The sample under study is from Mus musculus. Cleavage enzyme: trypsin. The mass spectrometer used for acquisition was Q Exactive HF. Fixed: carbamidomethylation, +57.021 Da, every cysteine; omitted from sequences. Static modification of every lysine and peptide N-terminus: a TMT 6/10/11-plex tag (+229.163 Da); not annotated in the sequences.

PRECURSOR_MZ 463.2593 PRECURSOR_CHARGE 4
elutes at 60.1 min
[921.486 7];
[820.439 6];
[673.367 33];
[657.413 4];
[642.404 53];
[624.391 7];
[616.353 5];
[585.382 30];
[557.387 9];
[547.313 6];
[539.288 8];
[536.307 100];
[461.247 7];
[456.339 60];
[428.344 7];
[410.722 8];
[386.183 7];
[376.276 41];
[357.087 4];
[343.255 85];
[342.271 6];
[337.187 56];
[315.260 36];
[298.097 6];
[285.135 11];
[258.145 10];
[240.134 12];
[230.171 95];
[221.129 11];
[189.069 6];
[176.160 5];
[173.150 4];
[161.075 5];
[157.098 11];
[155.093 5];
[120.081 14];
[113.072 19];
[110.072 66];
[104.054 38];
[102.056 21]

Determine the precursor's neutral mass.
It is 1849.008 Da, since (m/z − 1.00728) × 4 gives that value.

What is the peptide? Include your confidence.
ILEGMGVTFHCK, 99%

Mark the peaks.
376.276: y1
536.307: y2
673.367: y3
337.187: y3(2+)
820.439: y4
410.722: y4(2+)
921.486: y5
461.247: y5(2+)
539.288: y7(2+)
343.255: b1
456.339: b2
585.382: b3
642.404: b4
624.391: b4-H2O
315.260: a1
428.344: a2
557.387: a3
157.098: GV internal
161.075: GM-CO internal
189.069: GM internal
240.134: GVT-H2O internal
258.145: GVT internal
285.135: FH internal
298.097: HC internal
386.183: TFH internal
102.056: Imm-E
104.054: Imm-M
110.072: Imm-H
120.081: Imm-F
230.171: cleaved tag